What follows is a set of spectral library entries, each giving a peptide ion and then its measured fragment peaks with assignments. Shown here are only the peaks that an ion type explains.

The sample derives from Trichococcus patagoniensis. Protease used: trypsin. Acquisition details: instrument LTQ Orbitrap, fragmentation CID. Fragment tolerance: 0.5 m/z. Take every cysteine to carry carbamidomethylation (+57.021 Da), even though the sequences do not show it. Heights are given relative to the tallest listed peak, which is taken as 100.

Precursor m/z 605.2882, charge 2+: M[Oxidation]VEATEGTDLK
963.2 : 100.0 (y_9)
834.3 : 82.1 (y_8)
596.3 : 79.5 (prec-H2O 2+)
763.2 : 38.0 (y_7)
376.1 : 32.5 (b_3)
246.8 : 25.9 (b_2)
446.9 : 17.3 (b_4)
662.4 : 17.2 (y_6)
548.2 : 12.7 (b_5)
950.2 : 12.6 (b_9)
219.1 : 12.0 (a_2)
945.3 : 9.8 (y_9-H2O)
677.1 : 8.9 (b_6)
476.2 : 8.2 (y_4)
1063.3 : 7.6 (b_10)
1062.3 : 7.2 (y_10)
533.1 : 7.1 (y_5)
816.4 : 5.2 (y_8-H2O)
659.3 : 4.1 (b_6-H2O)
260.2 : 3.8 (y_2)
Probability correct: 99%